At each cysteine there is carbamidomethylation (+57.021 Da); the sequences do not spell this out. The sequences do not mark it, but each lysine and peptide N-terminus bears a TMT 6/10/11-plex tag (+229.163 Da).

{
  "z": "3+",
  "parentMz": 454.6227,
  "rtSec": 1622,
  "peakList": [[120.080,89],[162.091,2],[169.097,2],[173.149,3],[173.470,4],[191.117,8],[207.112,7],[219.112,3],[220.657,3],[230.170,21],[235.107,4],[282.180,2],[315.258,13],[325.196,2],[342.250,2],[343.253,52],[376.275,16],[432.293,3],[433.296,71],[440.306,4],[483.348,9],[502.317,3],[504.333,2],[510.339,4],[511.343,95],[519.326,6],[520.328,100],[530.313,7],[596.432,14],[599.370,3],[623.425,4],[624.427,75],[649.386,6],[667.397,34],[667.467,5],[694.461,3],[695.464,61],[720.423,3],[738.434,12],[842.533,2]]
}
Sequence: IPAIAFSGK (confident)
Modified residues: only the fixed ones | Calculated monoisotopic mass: 1360.8484 Da | Precursor mass error: -1.6 ppm | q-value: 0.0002 | From protein: Acid phosphatase-like protein (CTHT_0072020, G0SFT1) | Position in protein: 557-565 | Protein's organism: Chaetomium thermophilum | Order taken from the database: none
Annotated peaks:
376.275 → y1
433.296 → y2
520.328 → y3
667.397 → y4
738.434 → y5
343.253 → b1
440.306 → b2
511.343 → b3
624.427 → b4
695.464 → b5
842.533 → b6
502.317 → y3-H2O
649.386 → y4-H2O
325.196 → y4-H2O²⁺
720.423 → y5-H2O
315.258 → a1
483.348 → a3
596.432 → a4
667.467 → a5
169.097 → int PA
191.117 → int AF-CO
207.112 → int FS-CO
219.112 → int AF
235.107 → int FS
282.180 → int PAI
120.080 → F immonium
230.170 → tag ion

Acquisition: The sample was prepared from Thermochaetoides thermophila. The sample: strain: CGMCC 3.17990; material: mycelium; medium: CCM medium; time: 3 days growth; temperature: 30, 50 and 55 °C mixed in one TMT set; fraction: 15. The digestion used trypsin. Recorded with HCD fragmentation (instrument: Q Exactive Plus).